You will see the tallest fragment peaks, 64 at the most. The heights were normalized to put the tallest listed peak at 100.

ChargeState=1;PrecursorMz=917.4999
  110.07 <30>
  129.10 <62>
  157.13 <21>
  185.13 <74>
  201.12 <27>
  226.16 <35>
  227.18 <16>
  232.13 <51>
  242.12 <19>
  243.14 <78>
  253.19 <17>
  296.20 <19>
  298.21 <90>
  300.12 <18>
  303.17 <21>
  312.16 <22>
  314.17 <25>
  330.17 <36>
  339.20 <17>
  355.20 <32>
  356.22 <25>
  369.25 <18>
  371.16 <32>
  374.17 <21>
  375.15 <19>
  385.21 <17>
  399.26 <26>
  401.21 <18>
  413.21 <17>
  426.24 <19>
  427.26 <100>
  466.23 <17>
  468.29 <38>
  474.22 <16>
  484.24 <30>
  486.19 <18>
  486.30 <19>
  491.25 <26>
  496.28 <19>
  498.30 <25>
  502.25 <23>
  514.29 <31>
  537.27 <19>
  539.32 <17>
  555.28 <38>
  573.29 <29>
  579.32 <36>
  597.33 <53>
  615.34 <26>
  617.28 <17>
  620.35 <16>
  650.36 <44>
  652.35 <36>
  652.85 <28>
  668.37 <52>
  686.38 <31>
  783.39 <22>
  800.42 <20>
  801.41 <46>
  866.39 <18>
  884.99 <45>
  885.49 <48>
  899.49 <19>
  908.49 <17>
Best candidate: ALLESTANV
Match probability: 99%
Mods: none; Chemical formula: C39H68N10O15; Calculated mass: 916.4866 Da; Precursor error: +6.6 ppm; Explained intensity: 42%; Bond coverage: 7 of 8; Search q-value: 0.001; Protein match: Homer protein homolog 1 (HOMER1, Q86YM7); Protein positions: 200-208; Protein's organism: Homo sapiens
Annotated peaks:
157.13  a2
185.13  b2
232.13  y2
298.21  b3
303.17  y3
312.16  int LES-18
330.17  int LES
356.22  int LLE
374.17  int STAN
399.26  a4
427.26  b4
474.22  y5-17
486.30  a5
491.25  y5
496.28  b5-18
514.29  b5
597.33  b6-18
615.34  b6
668.37  b7-18
686.38  b7
783.39  b8-17
800.42  b8
899.49  precursor-18

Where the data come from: Sample organism: Homo sapiens. The sample: strain: Karpas-1106P; material: cells (cell line); health: primary mediastinal large B-cell lymphoma; extract: HLA class-I bound peptides (W6/32 immunopurification). Sample preparation did not include digestion with a protease. Spectra were acquired by HCD fragmentation; the instrument was Q Exactive.